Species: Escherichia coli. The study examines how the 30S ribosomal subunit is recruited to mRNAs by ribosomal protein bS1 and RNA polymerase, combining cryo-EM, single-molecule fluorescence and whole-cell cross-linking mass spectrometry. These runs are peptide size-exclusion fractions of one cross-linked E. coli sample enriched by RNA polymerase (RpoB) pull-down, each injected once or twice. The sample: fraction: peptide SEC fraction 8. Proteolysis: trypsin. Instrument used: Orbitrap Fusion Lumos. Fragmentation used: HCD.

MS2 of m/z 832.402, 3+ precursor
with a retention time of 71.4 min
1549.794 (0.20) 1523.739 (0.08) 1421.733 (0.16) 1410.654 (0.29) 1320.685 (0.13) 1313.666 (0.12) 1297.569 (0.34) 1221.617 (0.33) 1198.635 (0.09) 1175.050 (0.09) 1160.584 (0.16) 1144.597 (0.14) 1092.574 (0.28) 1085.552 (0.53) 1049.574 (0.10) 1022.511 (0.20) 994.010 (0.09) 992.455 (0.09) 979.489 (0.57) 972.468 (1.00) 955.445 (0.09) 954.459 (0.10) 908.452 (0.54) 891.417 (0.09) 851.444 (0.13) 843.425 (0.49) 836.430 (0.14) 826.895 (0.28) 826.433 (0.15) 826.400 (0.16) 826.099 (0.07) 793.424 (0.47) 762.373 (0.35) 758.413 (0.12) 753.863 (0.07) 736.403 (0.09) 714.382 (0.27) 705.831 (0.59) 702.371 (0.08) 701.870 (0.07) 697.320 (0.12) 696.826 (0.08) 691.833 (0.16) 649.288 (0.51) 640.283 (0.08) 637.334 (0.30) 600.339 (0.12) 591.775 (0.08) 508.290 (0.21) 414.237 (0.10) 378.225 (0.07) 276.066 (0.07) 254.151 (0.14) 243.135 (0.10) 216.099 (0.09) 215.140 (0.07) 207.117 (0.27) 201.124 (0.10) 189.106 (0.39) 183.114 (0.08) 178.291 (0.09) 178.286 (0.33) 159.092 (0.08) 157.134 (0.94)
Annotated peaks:
ion	m/z
y_4	414.237
y_6	600.339
y_7	714.382
y_8	843.425
y_9	972.468
y_10	1085.552
y_11	1198.635
y_12	1313.666
b_2	216.099
b_7	836.430
b_8	1022.511
b_9++	591.775
b_10	1297.569
b_10++	649.288
b_11	1410.654
b_11++	705.831
b_12	1523.739
b_12++	762.373
b_13++	826.895
b_14++	891.417
b_20++	1175.050
y_9-H2O	954.459
y_9-NH3	955.445
b_10-H2O++	640.283
b_11-H2O++	696.826
b_11-NH3++	697.320
b_12-NH3++	753.863
precursor-H2O+++	826.400
internal-TL	215.140
internal-LE	243.135
internal-C(+57.02)D	276.066
imm. W	159.092
Peptide call: NTLLHEQWC(+57.02)DLLEENSVD(-18.01)AVK
Conf.: 0.75
Competing matches: NTLLHEQWC(+57.02)DLLEENS(-18.01)VDAVK [0.10]
Protein's organism: Escherichia coli